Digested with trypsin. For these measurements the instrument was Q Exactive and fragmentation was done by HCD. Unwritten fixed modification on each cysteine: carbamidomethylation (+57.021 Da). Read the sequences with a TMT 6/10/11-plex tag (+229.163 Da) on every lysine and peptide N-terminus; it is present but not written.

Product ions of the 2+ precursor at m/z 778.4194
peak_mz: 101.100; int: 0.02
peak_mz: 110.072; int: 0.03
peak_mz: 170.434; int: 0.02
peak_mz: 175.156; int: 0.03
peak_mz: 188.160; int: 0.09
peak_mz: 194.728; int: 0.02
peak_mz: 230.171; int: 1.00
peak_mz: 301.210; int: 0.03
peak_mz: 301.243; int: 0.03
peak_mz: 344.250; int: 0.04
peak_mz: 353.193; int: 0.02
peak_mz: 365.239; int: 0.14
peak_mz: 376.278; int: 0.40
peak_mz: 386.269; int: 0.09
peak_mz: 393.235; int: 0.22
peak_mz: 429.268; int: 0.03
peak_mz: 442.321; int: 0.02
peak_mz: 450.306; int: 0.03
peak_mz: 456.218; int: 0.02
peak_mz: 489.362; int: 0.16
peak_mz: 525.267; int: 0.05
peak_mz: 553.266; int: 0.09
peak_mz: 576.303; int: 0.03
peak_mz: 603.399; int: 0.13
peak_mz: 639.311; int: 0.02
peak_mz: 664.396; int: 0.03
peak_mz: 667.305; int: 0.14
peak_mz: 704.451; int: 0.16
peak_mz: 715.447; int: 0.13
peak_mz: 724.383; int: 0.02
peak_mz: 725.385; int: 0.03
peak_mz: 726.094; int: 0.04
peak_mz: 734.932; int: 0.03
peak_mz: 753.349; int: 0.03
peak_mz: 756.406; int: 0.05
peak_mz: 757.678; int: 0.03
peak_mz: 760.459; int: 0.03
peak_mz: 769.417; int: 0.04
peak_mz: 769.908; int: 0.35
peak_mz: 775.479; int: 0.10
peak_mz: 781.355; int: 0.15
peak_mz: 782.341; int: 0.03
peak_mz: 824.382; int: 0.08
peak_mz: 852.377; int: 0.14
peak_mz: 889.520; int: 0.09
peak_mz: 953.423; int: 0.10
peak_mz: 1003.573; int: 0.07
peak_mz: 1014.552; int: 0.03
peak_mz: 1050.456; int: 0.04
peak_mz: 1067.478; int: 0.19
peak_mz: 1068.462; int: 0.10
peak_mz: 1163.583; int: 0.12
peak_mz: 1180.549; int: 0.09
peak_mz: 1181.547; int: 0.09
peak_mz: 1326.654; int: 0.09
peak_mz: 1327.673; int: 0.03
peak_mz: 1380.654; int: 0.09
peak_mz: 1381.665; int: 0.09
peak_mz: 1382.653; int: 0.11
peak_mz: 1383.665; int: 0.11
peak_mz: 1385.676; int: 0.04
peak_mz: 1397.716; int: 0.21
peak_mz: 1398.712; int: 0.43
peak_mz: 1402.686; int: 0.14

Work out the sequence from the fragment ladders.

The precursor has m/z 778.4194 and charge 2+, which gives a neutral mass of 1554.824 Da.

y series, read from the C-terminus, starting from water plus a proton (19.018):
y1 376.278: +357.260 = K(+229.16)
y2 489.362: +113.084 = L/I
y3 603.399: +114.037 = N
y4 704.451: +101.052 = T
y5 775.479: +71.028 = A
y6 889.520: +114.041 = N
y7 1003.573: +114.053 = N
Last y ion to MH+: 552.26 = a gap that may be C(+57.02) + Y, after taking off the terminal +229.16 (this step gives no order)

b ions: N-terminus first, starting mass one proton (1.007):
b1 393.235: +392.228 = Y with the terminal +229.16
b2 553.266: +160.031 = C(+57.02)
b3 667.305: +114.039 = N
b4 781.355: +114.050 = N
b5 852.377: +71.022 = A
b6 953.423: +101.046 = T
b7 1067.478: +114.055 = N
b8 1180.549: +113.071 = L/I
Taking water and the last b ion from MH+ leaves 357.27 = K(+229.16)

It matches YCNNATNLK, which is 1554.823 Da by calculation. The ladders do not distinguish L from I.

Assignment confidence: almost certain, 99%
Fragment annotation: 230.171: cleaved tag; 376.278: y1; 769.908: precursor-NH3^2; 393.235: b1; 1067.478: b7; 489.362: y2; 704.451: y4; 781.355: b4; 852.377: b5; 667.305: b3; 365.239: a1; 603.399: y3; 1163.583: y8; 775.479: y5; 953.423: b6; 1181.547: b8 M+1; 889.520: y6; 1180.549: b8; 553.266: b2; 1003.573: y7; 525.267: a2; 1050.456: b7-NH3; 769.417: precursor-H2O^2; 753.349: a4; 639.311: a3